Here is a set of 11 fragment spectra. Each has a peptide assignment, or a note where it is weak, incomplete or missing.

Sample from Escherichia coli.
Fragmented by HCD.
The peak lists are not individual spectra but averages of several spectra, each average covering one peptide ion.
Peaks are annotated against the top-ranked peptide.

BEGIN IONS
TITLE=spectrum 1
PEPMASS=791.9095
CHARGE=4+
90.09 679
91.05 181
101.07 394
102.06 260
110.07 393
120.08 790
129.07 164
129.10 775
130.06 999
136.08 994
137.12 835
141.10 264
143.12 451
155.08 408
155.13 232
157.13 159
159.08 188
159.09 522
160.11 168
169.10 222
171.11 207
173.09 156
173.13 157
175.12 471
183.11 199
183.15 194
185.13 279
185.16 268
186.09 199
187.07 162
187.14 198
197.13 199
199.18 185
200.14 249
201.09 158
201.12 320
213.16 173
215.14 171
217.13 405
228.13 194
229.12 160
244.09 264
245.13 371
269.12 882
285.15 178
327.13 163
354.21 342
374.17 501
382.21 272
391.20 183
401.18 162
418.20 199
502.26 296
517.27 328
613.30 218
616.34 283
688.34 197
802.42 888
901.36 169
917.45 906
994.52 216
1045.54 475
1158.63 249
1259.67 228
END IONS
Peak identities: y1 +R = 175.12, y3 +NE = 418.20, y4 +V = 517.27, y5 +V = 616.34, y6 +W = 802.42, y7 +D = 917.45, y8 +K = 1045.54, y9 +L = 1158.63, y10 +T = 1259.67, y3-NH3 = 401.18, int. PGN = 269.12, int. GNI = 285.15, int. PGNI = 382.21, imm. Q = 101.07, imm. E = 102.06, imm. F = 120.08, imm. Y = 136.08, imm. W = 159.09
Rank 1: FGEK(me3)WTQPGNIVTNGAYTLKDWVVNER
Reliability: 90%
Other candidates: none
Chemical formula: C145H218N38O42

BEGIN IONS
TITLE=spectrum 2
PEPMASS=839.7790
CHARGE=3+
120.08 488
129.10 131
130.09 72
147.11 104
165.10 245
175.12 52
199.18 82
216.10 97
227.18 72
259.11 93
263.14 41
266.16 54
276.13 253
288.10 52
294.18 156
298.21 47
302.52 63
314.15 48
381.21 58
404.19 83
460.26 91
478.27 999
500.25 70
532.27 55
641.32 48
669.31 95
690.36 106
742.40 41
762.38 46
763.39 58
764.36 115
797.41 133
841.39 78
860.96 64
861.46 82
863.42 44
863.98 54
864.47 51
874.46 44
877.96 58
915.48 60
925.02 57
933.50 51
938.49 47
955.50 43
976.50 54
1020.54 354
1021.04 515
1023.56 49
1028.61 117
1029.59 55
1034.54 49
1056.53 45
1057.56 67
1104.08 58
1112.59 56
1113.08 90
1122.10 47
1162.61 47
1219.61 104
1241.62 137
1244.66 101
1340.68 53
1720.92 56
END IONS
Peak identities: y1 +K = 147.11, y2 +F = 294.18, y3 +S = 381.21, y4 +P = 478.27, y9 = 955.50, y10 +T = 1056.53, y13 +GGA = 1241.62, y14 +V = 1340.68, y18 = 1720.92, y18^2 = 860.96, y19^2 +K = 925.02, y22^2 +AGH = 1057.56, b2 +FQ = 276.13, b3 +Q = 404.19, b6 +AGH = 669.31, b7 +K = 797.41, b21^2 = 1020.54, b23^2 +PS = 1112.59, y1-H2O = 129.10, y1-NH3 = 130.09, y4-H2O = 460.26, y23-NH3^2 = 1113.08, b2-NH3 = 259.11, b9-NH3 = 976.50, b23-NH3^2 = 1104.08, a6 = 641.32, int. LI-CO = 199.18, int. LI = 227.18, int. HK = 266.16, imm. F = 120.08, y18^2 iso1 = 861.46, b21^2 iso1 = 1021.04
Rank 1: FQQAGHKPVALVGGATGLIGDPSFK and a sodium ion in place of a proton (+21.982 Da), position not fixed by the fragments
Reliability: 99%
Other candidates: none

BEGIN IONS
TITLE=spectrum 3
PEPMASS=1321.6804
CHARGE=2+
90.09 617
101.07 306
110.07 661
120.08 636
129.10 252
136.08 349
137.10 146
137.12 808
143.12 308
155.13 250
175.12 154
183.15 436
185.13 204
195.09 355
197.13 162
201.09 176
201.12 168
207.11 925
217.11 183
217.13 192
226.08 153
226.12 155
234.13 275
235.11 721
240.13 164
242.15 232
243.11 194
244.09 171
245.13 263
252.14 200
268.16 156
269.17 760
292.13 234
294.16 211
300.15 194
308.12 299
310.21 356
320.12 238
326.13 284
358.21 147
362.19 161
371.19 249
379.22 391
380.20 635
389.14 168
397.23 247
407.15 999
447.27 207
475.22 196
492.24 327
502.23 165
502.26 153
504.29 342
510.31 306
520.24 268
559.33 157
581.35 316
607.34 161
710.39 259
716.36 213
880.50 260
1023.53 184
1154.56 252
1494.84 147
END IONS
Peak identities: b2 +SF = 235.11, b3 +G = 292.13, b4 +D = 407.15, b5 +I = 520.24, b10 = 1023.53, b11 +M = 1154.56, b4-H2O = 389.14, b5-H2O = 502.23, a2 = 207.11, a5 = 492.24, int. VHG = 294.16, int. GIE = 300.15, int. PLV = 310.21, int. FGD = 320.12, int. HGM = 326.13, int. GIEA = 371.19, int. PLVH = 447.27, int. PLVHG = 504.29, imm. Q = 101.07, imm. H = 110.07, imm. F = 120.08
Rank 1: SFGDIPLVHGMPF(deam)ISGIGIEALQNK(deam)
Reliability: 90%
Other candidates: none
Chemical formula: C121H188N28O36S

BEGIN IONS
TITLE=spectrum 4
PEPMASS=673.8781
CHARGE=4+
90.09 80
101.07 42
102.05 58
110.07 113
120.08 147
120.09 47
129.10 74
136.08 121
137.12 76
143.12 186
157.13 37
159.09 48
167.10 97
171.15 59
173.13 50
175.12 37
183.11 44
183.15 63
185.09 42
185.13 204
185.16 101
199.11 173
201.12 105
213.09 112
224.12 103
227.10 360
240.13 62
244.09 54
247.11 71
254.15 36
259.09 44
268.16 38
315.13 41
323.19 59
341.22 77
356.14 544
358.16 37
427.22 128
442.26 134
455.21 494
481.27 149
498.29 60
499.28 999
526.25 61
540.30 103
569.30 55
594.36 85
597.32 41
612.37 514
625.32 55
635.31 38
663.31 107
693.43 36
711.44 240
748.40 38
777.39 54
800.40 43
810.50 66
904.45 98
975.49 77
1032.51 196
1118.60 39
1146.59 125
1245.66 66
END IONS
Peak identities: y1 +R(+10) = 185.13, y3 +VG = 341.22, y4 +T = 442.26, y5 +G = 499.28, y6 +L = 612.37, y7 +V = 711.44, y8 +V = 810.50, b3 +GLP = 268.16, b5 +EE = 526.25, b6 +V = 625.32, y5-H2O = 481.27, y6-H2O = 594.36, y7-H2O = 693.43, b14-H2O^2 = 748.40, a2 = 143.12, a6 = 597.32, int. PEE = 356.14, int. EEV = 358.16, int. PEEV = 455.21, int. PDLAEH = 663.31, imm. Q = 101.07, imm. E = 102.05, imm. H = 110.07
Rank 1: GLPEEVIPDLAEHLQAGIVVLGTVGR(+10)
Reliability: 90%
Other candidates: none
Chemical formula: C114[13C]6H200N28[15N]4O37

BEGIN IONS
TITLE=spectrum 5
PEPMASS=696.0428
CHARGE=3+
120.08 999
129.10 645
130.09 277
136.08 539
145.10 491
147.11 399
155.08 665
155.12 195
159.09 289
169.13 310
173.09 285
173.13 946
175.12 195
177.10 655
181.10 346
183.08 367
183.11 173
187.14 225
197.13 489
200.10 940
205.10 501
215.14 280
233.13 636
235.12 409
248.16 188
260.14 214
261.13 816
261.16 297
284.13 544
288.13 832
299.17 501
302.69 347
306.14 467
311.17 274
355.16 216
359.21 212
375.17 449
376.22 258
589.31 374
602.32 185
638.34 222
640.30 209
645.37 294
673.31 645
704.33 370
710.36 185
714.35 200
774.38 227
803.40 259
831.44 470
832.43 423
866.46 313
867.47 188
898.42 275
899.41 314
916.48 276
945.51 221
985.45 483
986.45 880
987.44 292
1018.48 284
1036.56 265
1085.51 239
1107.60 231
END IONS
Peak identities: y1 +K = 147.11, y2 +N = 261.16, y5 +NNI = 602.32, y7 +TQ(deam) = 832.43, y8 +I = 945.51, b2 +AQ = 200.10, b3 +V = 299.17, y1-H2O = 129.10, y1-NH3 = 130.09, b2-NH3 = 183.08
Rank 1: AQVINTNSLSLITQ(deam)NNINK
Reliability: 60%
Other candidates: AQVINTNSLSLITQN(deam)NINK (10%); AQVINTNSLSLITQNN(deam)INK (5%); AQVINTN(deam)SLSLITQNNINK (5%); another sequence or form (20%)

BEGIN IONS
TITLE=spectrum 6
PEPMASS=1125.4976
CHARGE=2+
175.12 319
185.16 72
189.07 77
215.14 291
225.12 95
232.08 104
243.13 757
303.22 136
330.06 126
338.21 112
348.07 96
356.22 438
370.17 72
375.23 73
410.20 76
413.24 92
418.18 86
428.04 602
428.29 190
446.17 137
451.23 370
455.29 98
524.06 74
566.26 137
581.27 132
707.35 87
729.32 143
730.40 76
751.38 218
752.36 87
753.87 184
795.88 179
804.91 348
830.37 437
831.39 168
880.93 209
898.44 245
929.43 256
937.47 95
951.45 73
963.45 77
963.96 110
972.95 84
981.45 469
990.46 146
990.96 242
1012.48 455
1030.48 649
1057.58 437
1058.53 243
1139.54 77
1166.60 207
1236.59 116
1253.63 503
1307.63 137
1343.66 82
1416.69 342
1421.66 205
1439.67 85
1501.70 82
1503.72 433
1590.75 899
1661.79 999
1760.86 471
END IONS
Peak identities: y1 +R = 175.12, y4 +YNE = 581.27, y6 +GL = 751.38, y7 +F = 898.44, y8 +N = 1012.48, b2 +EL = 243.13, b3 +I = 356.22, b4 +V = 455.29, b2-H2O = 225.12, b3-H2O = 338.21, a2 = 215.14
Rank 1: ELIVASSY(ph)S(ph)KNFGLYNER
Reliability: 30%
Other candidates: ELIVAS(ph)SY(ph)SKNFGLYNER (30%); ELIVAS(ph)SYS(ph)KNFGLYNER (15%); ELIVASS(ph)Y(ph)SKNFGLYNER (15%)

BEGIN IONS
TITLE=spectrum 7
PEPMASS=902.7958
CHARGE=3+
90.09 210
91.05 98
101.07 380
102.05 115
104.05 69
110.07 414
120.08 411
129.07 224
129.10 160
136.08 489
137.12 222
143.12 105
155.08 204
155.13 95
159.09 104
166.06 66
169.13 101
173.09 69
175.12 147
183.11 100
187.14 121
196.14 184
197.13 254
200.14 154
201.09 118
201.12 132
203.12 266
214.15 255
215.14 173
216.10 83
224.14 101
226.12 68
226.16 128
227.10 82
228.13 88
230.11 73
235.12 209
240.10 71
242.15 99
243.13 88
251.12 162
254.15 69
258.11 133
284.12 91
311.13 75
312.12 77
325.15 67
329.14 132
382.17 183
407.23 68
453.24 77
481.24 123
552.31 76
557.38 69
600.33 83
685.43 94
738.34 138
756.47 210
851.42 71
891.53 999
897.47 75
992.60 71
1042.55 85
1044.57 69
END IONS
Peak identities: y3^2 +IAK(me3) = 187.14, y10 = 1044.57, a2 = 251.12, imm. Q = 101.07, imm. E = 102.05, imm. M = 104.05, imm. F = 120.08
Rank 1: FMQEAVPEGTGAM(ox)A(me3)AIIGLDDASIAK(me3)
Reliability: 30%
Other candidates: FM(ox)QEAVPEGTGAMA(me3)AIIGLDDASIAK(me3) (30%); another sequence or form (40%)

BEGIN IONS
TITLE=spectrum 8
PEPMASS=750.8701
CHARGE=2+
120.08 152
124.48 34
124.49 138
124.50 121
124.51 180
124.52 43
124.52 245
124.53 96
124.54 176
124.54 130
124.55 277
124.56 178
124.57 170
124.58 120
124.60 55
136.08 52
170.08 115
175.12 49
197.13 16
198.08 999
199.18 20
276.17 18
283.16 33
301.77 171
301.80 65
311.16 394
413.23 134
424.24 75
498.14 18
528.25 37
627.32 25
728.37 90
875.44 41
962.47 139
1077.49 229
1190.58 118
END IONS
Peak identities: y1 +R = 175.12, y2 +T = 276.17, y3 +H = 413.23, y4 +D = 528.25, y5 +V = 627.32, y6 +T = 728.37, y7 +F = 875.44, y8 +S = 962.47, y9 +D = 1077.49, y10 +L = 1190.58, b1 +(succ)-P = 198.08, b2 +L = 311.16, b3 +L = 424.24, a1 = 170.08, a2 = 283.16, imm. F = 120.08
Rank 1: (succ)-PLLDSFTVDHTR
Reliability: 99%
Other candidates: none
Chemical formula: C66H101N17O23

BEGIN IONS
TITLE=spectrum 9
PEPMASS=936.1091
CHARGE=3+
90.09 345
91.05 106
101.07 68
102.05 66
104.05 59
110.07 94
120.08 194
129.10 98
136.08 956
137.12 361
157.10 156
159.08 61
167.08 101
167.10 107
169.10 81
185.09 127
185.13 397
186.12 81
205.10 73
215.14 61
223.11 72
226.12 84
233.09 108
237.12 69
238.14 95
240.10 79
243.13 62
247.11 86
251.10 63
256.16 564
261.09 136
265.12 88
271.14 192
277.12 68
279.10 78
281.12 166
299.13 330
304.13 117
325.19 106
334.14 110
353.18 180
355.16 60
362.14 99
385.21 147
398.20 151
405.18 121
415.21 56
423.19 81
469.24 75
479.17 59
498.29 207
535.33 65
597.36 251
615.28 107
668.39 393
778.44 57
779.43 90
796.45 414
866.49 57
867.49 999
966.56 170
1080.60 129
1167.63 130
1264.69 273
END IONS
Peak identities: b2 +AS = 159.08, b4 +YT = 423.19, y7-H2O^2 = 385.21, b3-H2O = 304.13, b4-H2O = 405.18, imm. Q = 101.07, imm. E = 102.05, imm. M = 104.05, imm. F = 120.08, imm. Y = 136.08
Rank 1: ASYTMEFLK(deam)YDEAPSN(deam)VAQAVIEAR(cit)
Reliability: 30%
Other candidates: ASYTMEFLK(deam)YDEAPSNVAQ(deam)AVIEAR(cit) (25%); another sequence or form (45%)

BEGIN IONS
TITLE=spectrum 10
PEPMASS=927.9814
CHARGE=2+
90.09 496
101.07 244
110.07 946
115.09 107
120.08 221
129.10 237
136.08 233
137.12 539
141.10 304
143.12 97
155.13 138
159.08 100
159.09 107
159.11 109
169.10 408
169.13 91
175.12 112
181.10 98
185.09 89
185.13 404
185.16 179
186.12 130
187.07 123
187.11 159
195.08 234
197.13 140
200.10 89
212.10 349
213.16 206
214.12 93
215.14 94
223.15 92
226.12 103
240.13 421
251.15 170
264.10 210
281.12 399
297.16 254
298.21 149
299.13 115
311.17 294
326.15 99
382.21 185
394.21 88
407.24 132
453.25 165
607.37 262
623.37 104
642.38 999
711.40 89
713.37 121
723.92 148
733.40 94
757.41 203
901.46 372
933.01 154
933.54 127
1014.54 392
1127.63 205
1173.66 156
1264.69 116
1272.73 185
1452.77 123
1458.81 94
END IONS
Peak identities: b2 +NP = 212.10, b3 +S = 299.13, y1-NH3 = 159.08, y14-H2O^2 = 713.37, b2-NH3 = 195.08, b3-H2O = 281.12, b4-H2O = 394.21, imm. H = 110.07
Rank 1: NPSISTHLLGSN(deam)ASSVIR(cit)
Reliability: 60%
Other candidates: another sequence or form (40%)

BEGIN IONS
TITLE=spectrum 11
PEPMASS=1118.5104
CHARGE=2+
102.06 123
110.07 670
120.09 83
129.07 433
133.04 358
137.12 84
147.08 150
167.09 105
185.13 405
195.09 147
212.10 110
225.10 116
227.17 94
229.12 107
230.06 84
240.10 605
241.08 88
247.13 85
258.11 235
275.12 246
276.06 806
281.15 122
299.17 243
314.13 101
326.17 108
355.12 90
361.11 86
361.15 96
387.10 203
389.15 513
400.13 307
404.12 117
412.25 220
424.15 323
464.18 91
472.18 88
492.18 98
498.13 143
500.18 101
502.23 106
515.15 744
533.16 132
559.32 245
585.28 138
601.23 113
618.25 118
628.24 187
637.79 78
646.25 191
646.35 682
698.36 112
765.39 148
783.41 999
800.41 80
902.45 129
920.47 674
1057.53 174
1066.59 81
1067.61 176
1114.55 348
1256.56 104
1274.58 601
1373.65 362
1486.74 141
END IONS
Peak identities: b2 +EQ = 258.11, b4 +C(cam)D = 533.16, b5 +L = 646.25, b2-H2O = 240.10, b2-NH3 = 241.08, b3-H2O = 400.13, b4-H2O = 515.15, b5-H2O = 628.24, a1 = 102.06, a5 = 618.25, int. C(cam)DL = 389.15, int. QC(cam)D = 404.12, int. C(cam)DLL = 502.23, imm. H = 110.07, imm. C(cam) = 133.04
Rank 1: EQC(cam)DLLVC(cam)GH(cam)HHSFINR(cam)
Reliability: 20%
Other candidates: EQC(cam)DLLVC(cam)GHH(cam)HSFINR(cam) (20%); EQC(cam)DLLVC(cam)GHHH(cam)SFINR(cam) (20%); another sequence or form (40%)